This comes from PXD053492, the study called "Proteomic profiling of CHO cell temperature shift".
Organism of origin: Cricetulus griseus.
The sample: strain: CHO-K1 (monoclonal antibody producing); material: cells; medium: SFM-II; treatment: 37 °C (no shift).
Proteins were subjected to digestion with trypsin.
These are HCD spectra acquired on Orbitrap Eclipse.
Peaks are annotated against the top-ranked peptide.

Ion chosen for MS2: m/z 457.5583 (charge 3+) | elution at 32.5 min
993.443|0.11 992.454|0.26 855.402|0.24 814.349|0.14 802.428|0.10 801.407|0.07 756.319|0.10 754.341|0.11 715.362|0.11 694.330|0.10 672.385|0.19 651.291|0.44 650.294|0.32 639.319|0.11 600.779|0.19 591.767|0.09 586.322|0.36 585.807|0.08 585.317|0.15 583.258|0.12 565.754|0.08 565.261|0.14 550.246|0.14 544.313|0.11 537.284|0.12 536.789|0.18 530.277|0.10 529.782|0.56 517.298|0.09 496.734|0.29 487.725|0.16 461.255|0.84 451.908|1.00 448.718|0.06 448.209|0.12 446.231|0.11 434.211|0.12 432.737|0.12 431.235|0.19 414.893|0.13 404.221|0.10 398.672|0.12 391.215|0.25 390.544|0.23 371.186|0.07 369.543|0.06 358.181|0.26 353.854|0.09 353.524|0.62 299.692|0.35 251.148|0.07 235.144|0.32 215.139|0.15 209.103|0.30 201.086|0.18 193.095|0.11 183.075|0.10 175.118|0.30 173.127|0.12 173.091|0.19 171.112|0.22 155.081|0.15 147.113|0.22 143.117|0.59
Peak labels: 175.118 is y1 +R, 639.319 is y5, 754.341 is y6 +D, 855.402 is y7 +T, 992.454 is y8 +H, 496.734 is y8++, 565.261 is y9++ +H, 600.779 is y10++ +A, 171.112 is b2 +AV, 487.725 is y8-H2O++, 591.767 is y10-H2O++, 143.117 is a2
Top hit: AVAHHTDCTFIR
Confidence in the match: 0.99
Close rivals: nothing close
Mods: none | Formula: C59H91N19O17S | Theoretical neutral mass: 1369.6561 Da | Precursor mass error: -2.2 ppm | Explained intensity: 20% | Measured neutral mass: 1369.653 Da | Residues the ladder does not order: A1-V2, C8-I11